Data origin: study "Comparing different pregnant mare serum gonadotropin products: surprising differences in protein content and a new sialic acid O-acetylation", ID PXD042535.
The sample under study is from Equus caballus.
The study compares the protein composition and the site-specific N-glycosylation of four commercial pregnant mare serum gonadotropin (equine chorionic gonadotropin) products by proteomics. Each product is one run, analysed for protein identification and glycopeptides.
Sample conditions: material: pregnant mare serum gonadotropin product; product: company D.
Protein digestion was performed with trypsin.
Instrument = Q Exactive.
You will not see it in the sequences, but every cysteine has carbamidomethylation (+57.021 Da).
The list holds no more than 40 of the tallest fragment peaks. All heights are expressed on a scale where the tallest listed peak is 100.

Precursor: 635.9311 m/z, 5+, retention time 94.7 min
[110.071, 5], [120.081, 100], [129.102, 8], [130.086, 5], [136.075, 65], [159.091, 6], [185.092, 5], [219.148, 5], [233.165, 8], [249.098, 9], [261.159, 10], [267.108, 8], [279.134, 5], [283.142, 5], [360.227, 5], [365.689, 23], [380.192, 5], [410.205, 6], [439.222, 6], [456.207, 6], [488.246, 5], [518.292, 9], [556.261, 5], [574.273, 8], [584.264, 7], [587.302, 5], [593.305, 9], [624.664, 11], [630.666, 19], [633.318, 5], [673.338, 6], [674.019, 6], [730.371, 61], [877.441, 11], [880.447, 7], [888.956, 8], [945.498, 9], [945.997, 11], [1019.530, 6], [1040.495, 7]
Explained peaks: 110.071 (imm. H) | 120.081 (imm. F) | 129.102 (y1-H2O) | 130.086 (y1-NH3) | 136.075 (imm. Y) | 159.091 (imm. W) | 233.165 (internal LF-CO) | 249.098 (b2-H2O) | 261.159 (internal LF) | 267.108 (b2) | 360.227 (internal LFV) | 365.689 (y6^2+) | 380.192 (b3) | 410.205 (internal FVY) | 439.222 (y7^2+) | 456.207 (internal PDDK) | 518.292 (y4) | 556.261 (b5-H2O) | 574.273 (b5) | 584.264 (internal PDDKQ) | 630.666 (b16^3+) | 633.318 (y5) | 673.338 (b6) | 730.371 (y6) | 877.441 (y7) | 880.447 (b15-NH3^2+) | 888.956 (b15^2+) | 945.498 (b16^2+) | 945.997 (b16^2+ M+1) | 1040.495 (y8)
Possible peptides:
#1 EHIGHVWFTKDP[Oxidation]SIILFVYFPDDKQK, 25%
#2 EHIGHVW[Oxidation]FTKDPSIILFVYFPDDKQK, 10%
Neutral mass: 3174.619 Da